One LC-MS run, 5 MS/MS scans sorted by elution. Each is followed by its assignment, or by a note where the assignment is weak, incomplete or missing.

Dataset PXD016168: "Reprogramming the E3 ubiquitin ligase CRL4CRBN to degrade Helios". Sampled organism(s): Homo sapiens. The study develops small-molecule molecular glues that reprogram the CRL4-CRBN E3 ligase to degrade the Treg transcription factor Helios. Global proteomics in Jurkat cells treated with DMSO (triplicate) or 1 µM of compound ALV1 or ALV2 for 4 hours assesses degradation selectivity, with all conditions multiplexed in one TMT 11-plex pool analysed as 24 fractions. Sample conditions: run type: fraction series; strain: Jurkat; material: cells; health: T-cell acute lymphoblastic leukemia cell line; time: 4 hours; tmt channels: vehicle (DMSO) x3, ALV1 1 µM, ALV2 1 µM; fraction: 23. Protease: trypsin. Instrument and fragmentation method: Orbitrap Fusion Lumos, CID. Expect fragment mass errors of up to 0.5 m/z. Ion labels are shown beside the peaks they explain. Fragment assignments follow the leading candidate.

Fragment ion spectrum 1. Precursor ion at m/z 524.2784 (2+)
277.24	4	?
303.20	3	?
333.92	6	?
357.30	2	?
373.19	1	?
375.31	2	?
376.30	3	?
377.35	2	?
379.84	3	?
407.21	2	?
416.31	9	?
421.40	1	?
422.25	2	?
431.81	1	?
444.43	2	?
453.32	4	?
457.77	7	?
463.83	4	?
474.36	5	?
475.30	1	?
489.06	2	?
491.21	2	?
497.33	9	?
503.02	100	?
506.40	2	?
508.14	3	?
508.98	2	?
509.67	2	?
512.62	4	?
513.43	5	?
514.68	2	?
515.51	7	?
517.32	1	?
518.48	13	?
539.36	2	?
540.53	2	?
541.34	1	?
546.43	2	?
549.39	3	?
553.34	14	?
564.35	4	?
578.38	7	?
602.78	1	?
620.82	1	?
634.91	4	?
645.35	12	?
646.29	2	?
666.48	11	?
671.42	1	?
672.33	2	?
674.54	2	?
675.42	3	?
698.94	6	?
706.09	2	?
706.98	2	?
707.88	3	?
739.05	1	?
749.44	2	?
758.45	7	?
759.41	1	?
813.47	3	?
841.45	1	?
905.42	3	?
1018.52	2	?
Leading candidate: unassigned

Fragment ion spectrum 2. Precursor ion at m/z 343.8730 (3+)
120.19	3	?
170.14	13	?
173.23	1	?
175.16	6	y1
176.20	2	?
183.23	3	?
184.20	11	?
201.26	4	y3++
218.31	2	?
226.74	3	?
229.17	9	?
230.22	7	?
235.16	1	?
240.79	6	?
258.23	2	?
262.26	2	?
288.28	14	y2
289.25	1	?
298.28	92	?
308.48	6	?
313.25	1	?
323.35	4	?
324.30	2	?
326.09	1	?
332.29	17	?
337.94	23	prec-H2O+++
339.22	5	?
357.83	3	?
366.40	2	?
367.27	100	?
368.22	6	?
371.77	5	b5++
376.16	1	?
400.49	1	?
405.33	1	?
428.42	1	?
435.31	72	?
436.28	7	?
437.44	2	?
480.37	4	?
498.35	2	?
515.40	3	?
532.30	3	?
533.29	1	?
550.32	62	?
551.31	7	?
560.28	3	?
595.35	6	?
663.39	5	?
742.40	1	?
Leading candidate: (+229.16)-GPMNILR
Assignment confidence: tentative
Could also be: (+229.16)-GIPMNIR [doubtful]
The fragments do not clearly separate these candidates.

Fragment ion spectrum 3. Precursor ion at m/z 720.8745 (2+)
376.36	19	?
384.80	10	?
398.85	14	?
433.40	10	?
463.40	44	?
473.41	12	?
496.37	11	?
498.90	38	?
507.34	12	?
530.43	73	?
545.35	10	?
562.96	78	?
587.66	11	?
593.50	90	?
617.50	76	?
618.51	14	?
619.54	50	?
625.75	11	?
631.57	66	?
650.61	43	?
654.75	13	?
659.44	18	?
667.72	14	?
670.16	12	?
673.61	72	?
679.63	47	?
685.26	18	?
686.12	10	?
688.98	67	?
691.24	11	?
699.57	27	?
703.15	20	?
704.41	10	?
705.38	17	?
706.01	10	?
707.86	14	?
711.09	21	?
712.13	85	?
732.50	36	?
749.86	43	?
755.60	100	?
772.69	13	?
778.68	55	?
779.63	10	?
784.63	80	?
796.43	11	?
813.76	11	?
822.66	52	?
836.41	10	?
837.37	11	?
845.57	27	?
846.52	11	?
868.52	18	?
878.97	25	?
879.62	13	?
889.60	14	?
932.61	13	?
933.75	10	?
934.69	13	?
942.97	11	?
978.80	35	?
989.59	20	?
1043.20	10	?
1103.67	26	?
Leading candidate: no confident match

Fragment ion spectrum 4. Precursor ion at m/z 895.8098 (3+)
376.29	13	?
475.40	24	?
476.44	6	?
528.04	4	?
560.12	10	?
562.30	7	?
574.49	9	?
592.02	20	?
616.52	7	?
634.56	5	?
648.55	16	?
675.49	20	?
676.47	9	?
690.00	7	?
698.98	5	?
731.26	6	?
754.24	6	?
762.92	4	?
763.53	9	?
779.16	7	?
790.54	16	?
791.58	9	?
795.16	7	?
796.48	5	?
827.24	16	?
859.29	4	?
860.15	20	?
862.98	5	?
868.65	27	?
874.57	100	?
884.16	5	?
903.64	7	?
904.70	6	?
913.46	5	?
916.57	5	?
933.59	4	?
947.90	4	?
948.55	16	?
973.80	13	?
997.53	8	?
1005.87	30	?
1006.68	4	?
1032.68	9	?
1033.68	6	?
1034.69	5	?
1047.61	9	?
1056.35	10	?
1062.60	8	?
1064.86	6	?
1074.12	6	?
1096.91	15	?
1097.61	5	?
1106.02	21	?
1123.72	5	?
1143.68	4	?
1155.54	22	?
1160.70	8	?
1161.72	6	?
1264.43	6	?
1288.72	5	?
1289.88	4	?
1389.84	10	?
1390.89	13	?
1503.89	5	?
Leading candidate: unknown

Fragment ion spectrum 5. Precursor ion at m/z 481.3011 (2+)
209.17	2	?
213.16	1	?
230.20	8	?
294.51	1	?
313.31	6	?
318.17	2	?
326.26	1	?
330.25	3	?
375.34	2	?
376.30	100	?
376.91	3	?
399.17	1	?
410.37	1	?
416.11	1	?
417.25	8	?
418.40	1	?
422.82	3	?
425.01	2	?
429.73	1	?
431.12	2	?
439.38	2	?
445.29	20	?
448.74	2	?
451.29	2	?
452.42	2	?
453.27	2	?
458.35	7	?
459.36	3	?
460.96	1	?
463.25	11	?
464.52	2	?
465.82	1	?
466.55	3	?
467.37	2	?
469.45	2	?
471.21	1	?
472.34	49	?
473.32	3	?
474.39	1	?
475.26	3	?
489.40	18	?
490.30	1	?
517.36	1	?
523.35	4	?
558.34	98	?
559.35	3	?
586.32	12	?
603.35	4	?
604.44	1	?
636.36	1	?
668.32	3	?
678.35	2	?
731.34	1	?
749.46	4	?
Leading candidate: unassigned